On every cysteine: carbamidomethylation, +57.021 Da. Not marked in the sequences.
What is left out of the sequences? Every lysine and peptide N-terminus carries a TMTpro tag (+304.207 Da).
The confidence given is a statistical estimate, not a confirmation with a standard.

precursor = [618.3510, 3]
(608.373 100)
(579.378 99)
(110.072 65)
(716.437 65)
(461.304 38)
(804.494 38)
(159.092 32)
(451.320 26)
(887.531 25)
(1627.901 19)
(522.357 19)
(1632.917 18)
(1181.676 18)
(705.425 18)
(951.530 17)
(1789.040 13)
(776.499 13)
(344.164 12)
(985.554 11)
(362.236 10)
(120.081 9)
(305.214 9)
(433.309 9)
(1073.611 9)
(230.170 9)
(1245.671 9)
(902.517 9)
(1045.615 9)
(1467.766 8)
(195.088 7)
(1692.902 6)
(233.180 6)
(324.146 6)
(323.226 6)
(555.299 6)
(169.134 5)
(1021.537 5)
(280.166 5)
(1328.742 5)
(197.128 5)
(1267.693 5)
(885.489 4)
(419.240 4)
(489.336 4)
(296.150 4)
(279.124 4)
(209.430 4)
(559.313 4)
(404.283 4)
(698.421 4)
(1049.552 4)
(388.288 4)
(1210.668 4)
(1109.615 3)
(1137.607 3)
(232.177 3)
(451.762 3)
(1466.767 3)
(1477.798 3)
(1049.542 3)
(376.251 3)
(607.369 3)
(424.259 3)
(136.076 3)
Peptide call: GVFPVM[Oxidation]WHGAK (0.99)
PTMs: oxidation on M6
Calculated mass: 1852.0315 Da
Share of listed intensity explained: 81%
Bond coverage: 10 of 10
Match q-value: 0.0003
Protein match: Pyruvate kinase (PKLR, A0A9F3QSP1)
Measured neutral mass: 1852.031 Da
Order not shown by the fragments: none
Marked peaks:
(608.373 100) = b3
(579.378 99) = y3
(110.072 65) = imm(H)
(716.437 65) = y4
(461.304 38) = b2
(804.494 38) = b5
(159.092 32) = imm(W)
(451.320 26) = y1
(887.531 25) = b6-CH4SO
(1627.901 19) = unknown
(522.357 19) = y2
(1632.917 18) = unknown
(1181.676 18) = y8-CH4SO
(705.425 18) = b4
(951.530 17) = b6
(1789.040 13) = unknown
(776.499 13) = a5
(344.164 12) = internal PVM[Oxidation]
(985.554 11) = y6-CH4SO
(362.236 10) = b1
(120.081 9) = imm(F)
(305.214 9) = tag ion
(433.309 9) = a2
(1073.611 9) = b7-CH4SO
(230.170 9) = unknown
(1245.671 9) = y8
(902.517 9) = y5
(1045.615 9) = unknown
(1467.766 8) = unknown
(195.088 7) = internal HG
(1692.902 6) = unknown
(233.180 6) = unknown
(324.146 6) = internal WH
(323.226 6) = unknown
(555.299 6) = unknown
(169.134 5) = internal PV-CO
(1021.537 5) = unknown
(280.166 5) = unknown
(1328.742 5) = y9-CH4SO
(197.128 5) = internal PV
(1267.693 5) = b9-CH4SO
(885.489 4) = y5-NH3
(419.240 4) = unknown
(489.336 4) = unknown
(296.150 4) = internal WH-CO
(279.124 4) = unknown
(209.430 4) = unknown
(559.313 4) = unknown
(404.283 4) = unknown
(698.421 4) = unknown
(1049.552 4) = y6
(388.288 4) = unknown
(1210.668 4) = b8-CH4SO
(1109.615 3) = a7
(1137.607 3) = b7
(232.177 3) = unknown
(451.762 3) = y5^2
(1466.767 3) = unknown
(1477.798 3) = unknown
(1049.542 3) = unknown
(376.251 3) = unknown
(607.369 3) = unknown
(424.259 3) = unknown
(136.076 3) = unknown

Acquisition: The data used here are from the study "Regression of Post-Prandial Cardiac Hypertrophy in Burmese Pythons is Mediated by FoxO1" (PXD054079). Sample source (organism): Python bivittatus. Recorded for this sample: material: heart ventricle tissue; mixed: pooled feeding timepoints (TMT multiplex). Cleaved with trypsin. The instrument in this experiment was Q Exactive HF-X. Note that fragments of known charge are reported as if singly charged.